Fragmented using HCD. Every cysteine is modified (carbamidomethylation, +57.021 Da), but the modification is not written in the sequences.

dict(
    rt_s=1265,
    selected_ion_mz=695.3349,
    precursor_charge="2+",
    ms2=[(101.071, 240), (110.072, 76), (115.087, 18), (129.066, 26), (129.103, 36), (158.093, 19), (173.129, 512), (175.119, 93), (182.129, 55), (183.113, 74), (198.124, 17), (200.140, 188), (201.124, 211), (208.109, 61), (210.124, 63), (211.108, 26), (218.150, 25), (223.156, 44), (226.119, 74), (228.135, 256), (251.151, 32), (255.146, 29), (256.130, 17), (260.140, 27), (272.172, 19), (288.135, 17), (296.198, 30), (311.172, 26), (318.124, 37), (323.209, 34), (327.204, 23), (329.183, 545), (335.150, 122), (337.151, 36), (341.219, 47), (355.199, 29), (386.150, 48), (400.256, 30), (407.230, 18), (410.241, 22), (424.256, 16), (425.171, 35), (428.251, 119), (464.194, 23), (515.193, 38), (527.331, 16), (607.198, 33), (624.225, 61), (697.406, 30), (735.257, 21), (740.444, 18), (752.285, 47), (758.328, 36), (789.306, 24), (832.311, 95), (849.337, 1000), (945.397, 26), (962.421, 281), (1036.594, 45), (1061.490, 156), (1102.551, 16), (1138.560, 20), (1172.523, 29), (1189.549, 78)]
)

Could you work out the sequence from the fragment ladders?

At charge 2+, a precursor m/z of 695.3349 gives a neutral mass of 1388.655 Da.

y series (read from the C-terminus; start 19.018, water plus a proton):
y1 175.119: +156.101 = R
y2 335.150: +160.031 = C(+57.02)
y3 464.194: +129.044 = E
y4 624.225: +160.031 = C(+57.02)
y5 752.285: +128.060 = Q
y6 849.337: +97.052 = P
y7 962.421: +113.084 = L/I
y8 1061.490: +99.069 = V
y9 1189.549: +128.059 = Q
Step from the final y ion to the whole peptide (MH+): 200.11 = a mass that would fit L/I + S, or T + V

b series, N-terminal end first, starting from the mass of a proton (1.007):
b2 201.124: +200.117 = a mass that would fit L/I + S, or T + V
b3 329.183: +128.059 = Q
b4 428.251: +99.068 = V

So far the sequence reads [gap 200.117]QVLPQCECR, with masses in place of the unread parts. Each L may be isoleucine.

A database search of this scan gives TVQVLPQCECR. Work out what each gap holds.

200.117 = TV (calculated 200.116)
Peptide mass: 1388.654 Da (calculated).

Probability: 99%
Fragment assignments: imm Q at 101.071, y1-NH3 at 158.093, a2 at 173.129, y1 at 175.119, b2-H2O at 183.113, int(PQ-CO) at 198.124, int(VQ-CO) at 200.140, b2 at 201.124, int(PQ) at 226.119, int(VQ) at 228.135, b3-H2O at 311.172, y2-NH3 at 318.124, int(VQV) at 327.204, b3 at 329.183, y2 at 335.150, int(QVL) at 341.219, int(PQC) at 386.150, a4 at 400.256, b4-H2O at 410.241, y6 2+ at 425.171, b4 at 428.251, y3 at 464.194, int(PQCE) at 515.193, y4-NH3 at 607.198, y4 at 624.225, y5-NH3 at 735.257, y5 at 752.285, y6-NH3 at 832.311, y6 at 849.337, y7-NH3 at 945.397, y7 at 962.421, y8 at 1061.490, y9-NH3 at 1172.523, y9 at 1189.549